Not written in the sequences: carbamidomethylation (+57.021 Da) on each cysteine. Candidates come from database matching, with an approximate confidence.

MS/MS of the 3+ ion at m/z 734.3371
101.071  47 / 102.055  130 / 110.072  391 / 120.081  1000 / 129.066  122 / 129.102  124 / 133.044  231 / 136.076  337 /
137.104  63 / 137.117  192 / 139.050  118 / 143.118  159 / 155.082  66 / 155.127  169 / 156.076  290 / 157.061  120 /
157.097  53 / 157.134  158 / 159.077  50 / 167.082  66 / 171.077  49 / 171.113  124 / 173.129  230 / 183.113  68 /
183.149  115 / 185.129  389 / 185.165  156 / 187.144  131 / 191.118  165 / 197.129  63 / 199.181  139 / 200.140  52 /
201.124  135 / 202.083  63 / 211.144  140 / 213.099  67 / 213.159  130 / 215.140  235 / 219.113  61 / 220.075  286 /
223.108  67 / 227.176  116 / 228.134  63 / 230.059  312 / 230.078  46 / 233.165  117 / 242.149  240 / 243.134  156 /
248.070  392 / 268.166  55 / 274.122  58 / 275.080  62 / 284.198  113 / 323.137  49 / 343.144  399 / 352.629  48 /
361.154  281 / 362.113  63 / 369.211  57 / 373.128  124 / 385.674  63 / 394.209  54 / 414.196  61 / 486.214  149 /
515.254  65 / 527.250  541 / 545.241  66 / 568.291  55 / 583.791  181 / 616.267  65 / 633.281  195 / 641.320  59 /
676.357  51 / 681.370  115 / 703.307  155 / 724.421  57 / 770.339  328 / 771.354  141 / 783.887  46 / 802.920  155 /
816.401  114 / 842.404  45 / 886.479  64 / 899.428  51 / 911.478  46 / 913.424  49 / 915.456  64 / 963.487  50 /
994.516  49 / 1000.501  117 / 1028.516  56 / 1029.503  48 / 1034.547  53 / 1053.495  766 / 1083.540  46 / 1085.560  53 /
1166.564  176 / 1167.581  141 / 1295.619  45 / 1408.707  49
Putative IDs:
1. CSICNSALELPSVHFLCGH	99%
Modifications: only the fixed ones; Formula: C93H145N27O29S3; Theoretical neutral mass: 2199.9864 Da; Error: +1.4 ppm; Protein: Vacuolar protein sorting-associated protein 11 homolog (VPS11, Q9H270); Location: 822-840; Neutral mass: 2199.989 Da
Labelled peaks: 156.076 is y1, 213.099 is y2, 373.128 is y3, 486.214 is y4, 633.281 is y5, 770.339 is y6, 385.674 is y6++, 1053.495 is y9, 527.250 is y9++, 583.791 is y10++, 1295.619 is y11, 1408.707 is y12, 783.887 is y14++, 248.070 is b2, 361.154 is b3, 230.059 is b2-H2O, 343.144 is b3-H2O, 133.044 is a1, 220.075 is a2, 157.134 is internal AL-CO, 159.077 is internal SA, 173.129 is internal SI-CO, 183.113 is internal SI-H2O, 183.149 is internal LP-CO, 185.129 is internal AL, 201.124 is internal SI, 202.083 is internal NS, 211.144 is internal LP, 215.140 is internal LE-CO, 243.134 is internal LE, 274.122 is internal IC, 275.080 is internal CN, 362.113 is internal CNS, 568.291 is internal PSVHF, 681.370 is internal PSVHFL, 102.055 is E immonium, 110.072 is H immonium, 120.081 is F immonium

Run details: The sample was prepared from Homo sapiens. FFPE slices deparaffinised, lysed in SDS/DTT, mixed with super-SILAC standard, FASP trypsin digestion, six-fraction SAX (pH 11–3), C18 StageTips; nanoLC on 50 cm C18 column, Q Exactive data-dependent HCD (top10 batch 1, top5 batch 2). The sample: material: formalin-fixed paraffin-embedded tumor tissue; clinical group: diffuse large B-cell lymphoma; mixed: patient tumor and super-SILAC cell line standard; extract: tryptic peptides, strong anion exchange fractionation. Tandem mass spectra were obtained by HCD.